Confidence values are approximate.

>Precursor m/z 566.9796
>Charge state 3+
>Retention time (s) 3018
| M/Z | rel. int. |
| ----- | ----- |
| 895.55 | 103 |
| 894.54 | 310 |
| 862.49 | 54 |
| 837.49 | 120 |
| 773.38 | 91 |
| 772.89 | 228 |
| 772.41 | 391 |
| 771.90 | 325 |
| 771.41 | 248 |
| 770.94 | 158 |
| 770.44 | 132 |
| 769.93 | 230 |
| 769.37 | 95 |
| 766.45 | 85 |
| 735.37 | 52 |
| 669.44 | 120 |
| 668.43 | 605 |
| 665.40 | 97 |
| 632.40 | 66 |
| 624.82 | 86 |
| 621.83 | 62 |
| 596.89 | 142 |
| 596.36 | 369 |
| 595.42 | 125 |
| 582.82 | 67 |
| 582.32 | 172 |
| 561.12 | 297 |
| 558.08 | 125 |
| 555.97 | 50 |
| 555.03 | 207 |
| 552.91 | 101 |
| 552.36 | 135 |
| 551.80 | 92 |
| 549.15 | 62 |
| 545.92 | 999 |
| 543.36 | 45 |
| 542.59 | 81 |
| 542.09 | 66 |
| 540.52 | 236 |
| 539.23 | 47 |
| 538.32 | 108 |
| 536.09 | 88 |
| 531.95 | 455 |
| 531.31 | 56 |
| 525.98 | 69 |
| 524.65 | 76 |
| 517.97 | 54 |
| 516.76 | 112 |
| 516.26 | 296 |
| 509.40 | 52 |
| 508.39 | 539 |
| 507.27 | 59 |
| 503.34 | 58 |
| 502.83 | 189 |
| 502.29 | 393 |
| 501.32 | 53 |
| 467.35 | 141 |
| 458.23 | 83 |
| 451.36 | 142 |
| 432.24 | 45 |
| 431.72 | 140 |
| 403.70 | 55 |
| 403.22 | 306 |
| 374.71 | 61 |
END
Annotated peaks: 403.22 is y4 2+, 431.72 is y5 2+, 451.36 is y1, 467.35 is y6 2+, 508.39 is y2, 509.40 is y2 isotope, 516.26 is b8 2+, 538.32 is a3, 561.12 is parent-H2O 3+, 596.36 is b9 2+, 624.82 is b10 2+, 665.40 is b4, 668.43 is y3, 766.45 is b5, 837.49 is b6, 862.49 is y5, 894.54 is b7, 895.55 is b7 isotope
Peptide matches: {"(tmtpro)-GGFVTAGHC(cam)GK(tmtpro)": "99%"}
Molecular formula: C62[13C]14H121N17[15N]4O20S
Monoisotopic mass: 1697.9169 Da
Error: +0.1 ppm
Source protein: Streptogrisin-C (Serine protease C) (SGPC) (KY5_6144, A0A291QHT4)
Residues: 231-241
Species: Streptomyces formicae
Precursor neutral mass: 1697.917 Da
Specificity: one end was not made by the enzyme
Order taken from the database: G1-V4

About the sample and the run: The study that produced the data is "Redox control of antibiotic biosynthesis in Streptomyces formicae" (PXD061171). Species: Streptomyces formicae. Digestion enzyme: trypsin. Instrument = Orbitrap Eclipse; fragmentation = CID. Low-resolution MS/MS; allow 0.5 m/z on fragment masses.